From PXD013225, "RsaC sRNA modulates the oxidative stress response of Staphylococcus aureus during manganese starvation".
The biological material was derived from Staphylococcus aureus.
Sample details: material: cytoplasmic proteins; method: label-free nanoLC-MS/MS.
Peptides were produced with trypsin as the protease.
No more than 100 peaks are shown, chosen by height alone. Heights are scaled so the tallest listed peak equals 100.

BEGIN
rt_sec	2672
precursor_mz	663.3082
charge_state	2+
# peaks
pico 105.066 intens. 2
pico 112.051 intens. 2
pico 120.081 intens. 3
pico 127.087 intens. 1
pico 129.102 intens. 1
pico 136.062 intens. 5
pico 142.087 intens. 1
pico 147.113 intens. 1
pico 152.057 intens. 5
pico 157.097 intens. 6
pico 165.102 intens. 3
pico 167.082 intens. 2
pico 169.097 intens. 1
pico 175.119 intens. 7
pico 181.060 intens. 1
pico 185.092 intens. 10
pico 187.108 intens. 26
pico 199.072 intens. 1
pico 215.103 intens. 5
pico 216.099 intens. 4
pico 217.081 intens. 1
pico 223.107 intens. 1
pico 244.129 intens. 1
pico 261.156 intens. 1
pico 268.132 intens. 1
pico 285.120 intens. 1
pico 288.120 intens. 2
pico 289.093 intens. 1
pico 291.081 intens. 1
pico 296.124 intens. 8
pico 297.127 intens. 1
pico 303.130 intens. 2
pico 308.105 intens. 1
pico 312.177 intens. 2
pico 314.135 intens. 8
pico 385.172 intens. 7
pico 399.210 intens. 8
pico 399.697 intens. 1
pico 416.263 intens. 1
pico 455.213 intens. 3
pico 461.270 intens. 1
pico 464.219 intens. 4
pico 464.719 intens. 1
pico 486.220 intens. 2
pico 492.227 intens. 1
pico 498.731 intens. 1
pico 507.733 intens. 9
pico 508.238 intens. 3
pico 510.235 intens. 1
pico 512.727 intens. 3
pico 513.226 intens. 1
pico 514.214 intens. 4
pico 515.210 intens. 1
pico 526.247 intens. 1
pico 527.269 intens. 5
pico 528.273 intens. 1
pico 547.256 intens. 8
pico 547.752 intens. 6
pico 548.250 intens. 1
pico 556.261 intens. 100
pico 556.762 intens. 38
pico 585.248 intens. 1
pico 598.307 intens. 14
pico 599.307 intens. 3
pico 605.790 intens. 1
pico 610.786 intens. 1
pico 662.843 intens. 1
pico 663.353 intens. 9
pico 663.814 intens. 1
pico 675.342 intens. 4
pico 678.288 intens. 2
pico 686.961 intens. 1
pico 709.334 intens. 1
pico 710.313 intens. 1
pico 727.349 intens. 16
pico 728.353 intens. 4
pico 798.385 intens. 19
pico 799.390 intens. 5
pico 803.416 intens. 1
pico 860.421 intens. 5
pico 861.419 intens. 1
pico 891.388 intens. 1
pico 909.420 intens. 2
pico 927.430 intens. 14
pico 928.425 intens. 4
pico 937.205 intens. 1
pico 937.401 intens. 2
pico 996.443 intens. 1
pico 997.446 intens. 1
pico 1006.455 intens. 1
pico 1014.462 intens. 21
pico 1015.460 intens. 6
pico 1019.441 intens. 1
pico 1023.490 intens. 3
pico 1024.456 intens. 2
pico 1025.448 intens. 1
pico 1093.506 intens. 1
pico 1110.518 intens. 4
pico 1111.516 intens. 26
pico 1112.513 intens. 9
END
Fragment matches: 175.119: y1, 312.177: y2, 399.210: y3, 527.269: y4, 598.307: y5, 727.349: y6, 798.385: y7, 399.697: y7²⁺, 927.430: y8, 464.219: y8²⁺, 1014.462: y9, 507.733: y9²⁺, 1111.516: y10, 556.261: y10²⁺, 605.790: y11²⁺, 215.103: b2, 709.334: y6-H2O, 909.420: y8-H2O, 455.213: y8-H2O²⁺, 498.731: y9-H2O²⁺, 1093.506: y10-H2O, 547.256: y10-H2O²⁺, 187.108: a2, 157.097: int(PS-CO), 167.082: int(PS-H2O), 185.092: int(PS), 199.072: int(SE-H2O), 217.081: int(SE), 288.120: int(SEA), 296.124: int(PSE-H2O), 314.135: int(PSE), 385.172: int(PSEA), 514.214: int(PSEAE), 297.127: int(PSE-H2O)+i, 464.719: y8²⁺+i, 508.238: y9²⁺+i, 528.273: y4+i, 547.752: y10-H2O²⁺+i, 548.250: y10-H2O²⁺+2i, 556.762: y10²⁺+i, 599.307: y5+i, 728.353: y6+i, 799.390: y7+i, 1015.460: y9+i, 1112.513: y10+i
Potential peptides: {"DVPSEAEAQSHR": "99%"}
PTMs: none
Calculated monoisotopic mass: 1324.6008 Da
Backbone bonds with an ion: 11 of 11
Protein match: Proline--tRNA ligase (proS, Q99UK9)
Protein positions: 13-24
Taxon: Staphylococcus aureus
Probably co-isolated: SQSYGQGSDQIR (2+, m/z 663.31): 216.099: b2, 303.130: b3, 416.263: y3, 675.342: y6, 860.421: y8, 1023.490: y9, 1110.518: y10